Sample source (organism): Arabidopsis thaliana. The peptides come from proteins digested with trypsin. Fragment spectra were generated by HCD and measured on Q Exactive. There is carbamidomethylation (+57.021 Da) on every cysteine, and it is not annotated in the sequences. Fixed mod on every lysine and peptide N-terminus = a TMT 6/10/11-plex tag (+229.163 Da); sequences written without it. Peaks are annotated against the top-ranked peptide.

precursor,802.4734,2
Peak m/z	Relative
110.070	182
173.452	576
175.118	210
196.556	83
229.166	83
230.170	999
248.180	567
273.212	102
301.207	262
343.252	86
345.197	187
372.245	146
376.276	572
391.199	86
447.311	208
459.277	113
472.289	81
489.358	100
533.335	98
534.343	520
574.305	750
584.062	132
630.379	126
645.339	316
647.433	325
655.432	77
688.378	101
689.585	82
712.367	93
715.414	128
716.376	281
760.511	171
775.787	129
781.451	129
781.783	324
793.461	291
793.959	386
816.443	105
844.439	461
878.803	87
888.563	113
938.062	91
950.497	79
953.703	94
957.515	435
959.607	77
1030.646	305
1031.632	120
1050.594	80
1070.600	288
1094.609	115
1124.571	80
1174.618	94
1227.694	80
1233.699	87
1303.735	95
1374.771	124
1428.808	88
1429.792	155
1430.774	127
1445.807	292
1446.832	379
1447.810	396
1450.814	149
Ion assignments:
- 376.276: y1
- 447.311: y2
- 534.343: y3
- 647.433: y4
- 760.511: y5
- 888.563: y6
- 959.607: y7
- 1030.646: y8
- 1303.735: y11
- 301.207: b1
- 372.245: b2
- 459.277: b3
- 574.305: b4
- 645.339: b5
- 716.376: b6
- 844.439: b7
- 957.515: b8
- 1070.600: b9
- 273.212: a1
- 688.378: a6
- 816.443: a7
- 793.461: parent-H2O²⁺
- 793.959: parent-NH3²⁺
- 230.170: intact tag
Putative peptide: AASDAAQLISAK
Reliability: almost certain
Molecular formula: C64[13C]8H124N16[15N]2O22 | Calculated monoisotopic mass: 1602.9347 Da | Bond coverage: 11 of 11 | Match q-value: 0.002 | Peptide ends: one end was not made by the enzyme | Residues whose order the peaks leave open: none